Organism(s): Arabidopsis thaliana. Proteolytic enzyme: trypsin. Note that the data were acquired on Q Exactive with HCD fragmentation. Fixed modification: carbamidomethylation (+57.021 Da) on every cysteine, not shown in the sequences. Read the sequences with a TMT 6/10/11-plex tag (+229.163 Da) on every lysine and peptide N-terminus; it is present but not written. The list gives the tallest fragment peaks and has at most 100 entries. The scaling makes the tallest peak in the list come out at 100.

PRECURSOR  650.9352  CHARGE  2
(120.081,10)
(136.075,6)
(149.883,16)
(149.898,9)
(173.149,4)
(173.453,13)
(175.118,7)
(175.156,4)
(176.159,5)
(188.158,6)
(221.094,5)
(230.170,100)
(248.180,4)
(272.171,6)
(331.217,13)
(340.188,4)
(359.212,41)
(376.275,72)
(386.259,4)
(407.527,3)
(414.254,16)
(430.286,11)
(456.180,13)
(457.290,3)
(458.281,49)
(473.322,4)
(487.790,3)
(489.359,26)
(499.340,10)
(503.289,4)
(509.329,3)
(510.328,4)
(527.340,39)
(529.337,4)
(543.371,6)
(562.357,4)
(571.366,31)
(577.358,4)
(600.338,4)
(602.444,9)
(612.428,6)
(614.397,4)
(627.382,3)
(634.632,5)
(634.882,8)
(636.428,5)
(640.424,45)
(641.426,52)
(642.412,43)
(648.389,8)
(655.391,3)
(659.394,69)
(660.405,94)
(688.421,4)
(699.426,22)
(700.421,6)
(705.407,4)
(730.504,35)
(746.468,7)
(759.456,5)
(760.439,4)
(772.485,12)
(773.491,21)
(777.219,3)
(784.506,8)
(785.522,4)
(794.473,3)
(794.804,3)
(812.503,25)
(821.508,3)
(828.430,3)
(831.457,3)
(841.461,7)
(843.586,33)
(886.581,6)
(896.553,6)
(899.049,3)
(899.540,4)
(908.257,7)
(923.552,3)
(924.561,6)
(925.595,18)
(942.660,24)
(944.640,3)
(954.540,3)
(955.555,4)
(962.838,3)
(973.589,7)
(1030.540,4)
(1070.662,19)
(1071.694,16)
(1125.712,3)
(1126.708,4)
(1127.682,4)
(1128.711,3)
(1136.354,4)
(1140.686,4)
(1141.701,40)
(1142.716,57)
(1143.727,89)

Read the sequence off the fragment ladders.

The precursor at m/z 650.9352 with charge 2+ has a neutral mass of 1299.856 Da.

y fragments, read from the C-terminus, starting with one water and one proton (19.018):
y1 376.275: +357.257 = K(+229.16)
y2 489.359: +113.084 = L/I
y3 602.444: +113.085 = L/I
y? 730.504: +128.060 = tentatively Q, or A + G, order unknown
y? 843.586: +113.082 = L/I
y? 942.660: +99.074 = V
Last y -> MH+ (whole peptide): 358.20 = E with the terminal +229.16

b ladder (N-terminus first), start = proton (1.007):
b1 359.212: +358.205 = E with the terminal +229.16
b2 458.281: +99.069 = V
b3 571.366: +113.085 = L/I
b4 642.412: +71.046 = A
b5 699.426: +57.014 = G
b6 812.503: +113.077 = L/I
b7 925.595: +113.092 = L/I
From the end of the b ladder to the whole peptide (MH+, less water): 357.26 = K(+229.16)

Calculated mass 1299.853 Da; matched peptide EVLAGLLK. Note that the steps do not separate L from I.

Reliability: 99%
Identified fragments: 230.170 (tag ion), 331.217 (a1), 359.212 (b1), 376.275 (y1), 430.286 (a2), 458.281 (b2), 489.359 (y2), 543.371 (a3), 571.366 (b3), 602.444 (y3), 642.412 (b4), 699.426 (b5), 730.504 (y5), 812.503 (b6), 843.586 (y6), 925.595 (b7), 942.660 (y7)